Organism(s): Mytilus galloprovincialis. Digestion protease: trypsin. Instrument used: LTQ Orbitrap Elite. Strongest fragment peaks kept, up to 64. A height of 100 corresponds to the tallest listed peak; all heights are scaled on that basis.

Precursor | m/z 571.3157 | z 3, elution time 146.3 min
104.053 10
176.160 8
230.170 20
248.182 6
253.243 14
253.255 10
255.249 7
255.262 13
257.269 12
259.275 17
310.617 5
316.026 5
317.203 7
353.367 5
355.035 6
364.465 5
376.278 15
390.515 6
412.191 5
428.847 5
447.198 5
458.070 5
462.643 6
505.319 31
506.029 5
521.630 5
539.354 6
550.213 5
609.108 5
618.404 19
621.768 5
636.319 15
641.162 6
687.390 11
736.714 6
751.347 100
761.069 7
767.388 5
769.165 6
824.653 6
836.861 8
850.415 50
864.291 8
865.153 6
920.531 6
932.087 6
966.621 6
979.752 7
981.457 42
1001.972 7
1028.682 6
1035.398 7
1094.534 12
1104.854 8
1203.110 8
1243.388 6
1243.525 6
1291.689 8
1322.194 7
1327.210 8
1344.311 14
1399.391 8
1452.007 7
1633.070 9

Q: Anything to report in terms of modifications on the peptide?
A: The answer is yes: a TMT 6/10/11-plex tag on the N-terminus and a TMT 6/10/11-plex tag on K11.

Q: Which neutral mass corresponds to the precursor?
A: The value is 1710.925 Da, the product of (m/z − 1.00728) and 3.

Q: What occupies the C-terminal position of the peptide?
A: Lysine, i.e. K.

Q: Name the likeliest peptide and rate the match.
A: [+229.1629]-SFGDDVMLIEK[+229.1629], 99%

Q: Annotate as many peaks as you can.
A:
- imm M, 104.053
- intact tag, 230.170
- b1, 317.203
- y1, 376.278
- y2, 505.319
- y3, 618.404
- b4, 636.319
- b5, 751.347
- b6, 850.415
- b7, 981.457
- b8, 1094.534

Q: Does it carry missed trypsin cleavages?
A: Zero missed sites.

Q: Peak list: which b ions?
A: b1, b4, b5, b6, b7 and b8.

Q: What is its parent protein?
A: 3-methylcrotonyl-CoA carboxylase alpha subunit (MGAL_10B020298, A0A8B6HQN1), residues 229 to 239.

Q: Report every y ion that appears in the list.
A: y1, y2 and y3.